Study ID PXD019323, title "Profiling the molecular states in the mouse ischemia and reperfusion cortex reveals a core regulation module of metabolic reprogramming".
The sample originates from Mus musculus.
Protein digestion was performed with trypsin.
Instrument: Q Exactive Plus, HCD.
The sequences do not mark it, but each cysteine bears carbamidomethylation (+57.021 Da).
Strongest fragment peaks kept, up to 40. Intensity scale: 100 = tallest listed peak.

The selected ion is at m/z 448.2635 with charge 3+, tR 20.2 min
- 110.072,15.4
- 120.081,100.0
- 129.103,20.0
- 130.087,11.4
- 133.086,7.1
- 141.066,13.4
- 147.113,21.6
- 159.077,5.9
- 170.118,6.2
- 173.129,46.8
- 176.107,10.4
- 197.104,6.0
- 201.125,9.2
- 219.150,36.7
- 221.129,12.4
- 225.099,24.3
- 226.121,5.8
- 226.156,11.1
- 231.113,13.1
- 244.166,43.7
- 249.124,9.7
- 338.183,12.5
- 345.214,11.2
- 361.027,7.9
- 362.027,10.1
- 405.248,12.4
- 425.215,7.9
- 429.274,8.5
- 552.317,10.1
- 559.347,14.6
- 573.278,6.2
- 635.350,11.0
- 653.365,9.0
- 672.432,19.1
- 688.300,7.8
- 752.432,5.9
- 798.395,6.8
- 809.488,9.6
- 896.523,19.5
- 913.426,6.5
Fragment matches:
  110.072 Imm-H
  120.081 Imm-F
  129.103 y1-H2O+
  130.087 y1-NH3+
  147.113 y1+
  173.129 int(TV-CO)
  197.104 int(SH-CO)
  201.125 int(TV)
  219.150 a2+
  221.129 int(FT-CO)
  225.099 int(SH)
  226.156 y2-H2O+
  231.113 int(FT-H2O)
  244.166 y2+
  249.124 int(FT)
  338.183 int(SHI)
  345.214 y3+
  405.248 y6++
  425.215 int(TVSH)
  429.274 int(IK[+86.0368]T)
  552.317 int(SHIK[+86.0368])
  559.347 y4+
  672.432 y5+
  809.488 y6+
  896.523 y7+
Plausible peptides:
- VFTVSHIK[+86.0368]TPK, 90%
Precursor mass error: +2.3 ppm
Share of listed intensity explained: 81%
Bond coverage: 7 of 10
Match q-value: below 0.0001
Protein match: Synaptic vesicle glycoprotein 2B (Sv2b, Q8BG39)
Location: 334-344
Protein's organism: Mus musculus
Measured neutral mass: 1341.769 Da
Order not shown by the fragments: V1-V4